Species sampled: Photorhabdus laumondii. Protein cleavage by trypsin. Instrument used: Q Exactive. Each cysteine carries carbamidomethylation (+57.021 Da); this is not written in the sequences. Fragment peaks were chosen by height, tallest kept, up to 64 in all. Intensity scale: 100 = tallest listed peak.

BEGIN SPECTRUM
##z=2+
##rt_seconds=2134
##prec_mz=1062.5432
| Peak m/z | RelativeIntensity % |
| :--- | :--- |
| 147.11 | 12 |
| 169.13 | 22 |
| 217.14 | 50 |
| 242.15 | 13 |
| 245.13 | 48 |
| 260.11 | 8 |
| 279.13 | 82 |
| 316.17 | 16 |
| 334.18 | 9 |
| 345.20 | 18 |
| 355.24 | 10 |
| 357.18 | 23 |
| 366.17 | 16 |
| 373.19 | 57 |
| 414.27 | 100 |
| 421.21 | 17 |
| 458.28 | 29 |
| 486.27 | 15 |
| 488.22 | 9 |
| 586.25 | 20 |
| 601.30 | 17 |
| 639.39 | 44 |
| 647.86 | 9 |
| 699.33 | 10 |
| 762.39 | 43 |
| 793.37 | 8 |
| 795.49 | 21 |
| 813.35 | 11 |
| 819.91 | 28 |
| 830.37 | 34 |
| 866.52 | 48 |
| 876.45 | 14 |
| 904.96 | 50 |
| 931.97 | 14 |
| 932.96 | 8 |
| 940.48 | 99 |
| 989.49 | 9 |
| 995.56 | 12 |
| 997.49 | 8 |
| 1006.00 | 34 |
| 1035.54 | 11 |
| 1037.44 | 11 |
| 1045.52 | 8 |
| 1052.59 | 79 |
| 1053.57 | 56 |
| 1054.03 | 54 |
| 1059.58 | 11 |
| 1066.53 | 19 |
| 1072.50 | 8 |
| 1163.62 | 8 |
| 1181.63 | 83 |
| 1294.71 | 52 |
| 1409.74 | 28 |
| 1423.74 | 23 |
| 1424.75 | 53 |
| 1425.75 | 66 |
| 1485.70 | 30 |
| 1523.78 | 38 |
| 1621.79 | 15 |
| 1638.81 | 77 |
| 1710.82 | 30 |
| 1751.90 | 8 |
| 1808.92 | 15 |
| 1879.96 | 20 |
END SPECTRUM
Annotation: y1 +K (147.11) | y4 +PGI (414.27) | y6 +PQ (639.39) | y7 +R (795.49) | y8 +A (866.52) | y9 +E (995.56) | y10 +G (1052.59) | y11 +E (1181.63) | y12 +I (1294.71) | y12++ (647.86) | y13 +D (1409.74) | y14 +N (1523.78) | y14++ (762.39) | y15 +D (1638.81) | y15++ (819.91) | y16 +I (1751.90) | y16++ (876.45) | y17 +G (1808.92) | y17++ (904.96) | y18 +A (1879.96) | y18++ (940.48) | y19++ +M (1006.00) | b2 +IM (245.13) | b3 +A (316.17) | b4 +G (373.19) | b5 +I (486.27) | b6 +D (601.30) | b8 +ND (830.37) | b10 +IE (1072.50) | b14 (1485.70) | b16 +PQ (1710.82) | b18++ +PG (932.96) | b19++ +I (989.49) | y11-H2O (1163.62) | y15-NH3 (1621.79) | y18-NH3++ (931.97) | y19-NH3++ (997.49) | b8-NH3 (813.35) | a2 (217.14) | a4 (345.20) | a5 (458.28) | prec-NH3++ (1054.03) | int. AGI (242.15) | int. MAG (260.11) | int. AGID (357.18) | y10 13C (1053.57)
Best candidate: IMAGIDNDIEGEARPQPGIK
Assignment confidence: confident, 99%
Formula: C90H150N26O31S | Mass error: +1.8 ppm | Matched intensity: 79% | Backbone bonds with an ion: 17 of 19 | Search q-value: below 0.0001 | Source protein: Energy-dependent translational throttle protein EttA (ettA, A0A6L9JRA0) | Organism: Photorhabdus laumondii | Observed mass: 2123.072 Da | Residues the ladder does not order: P15-Q16, P17-G18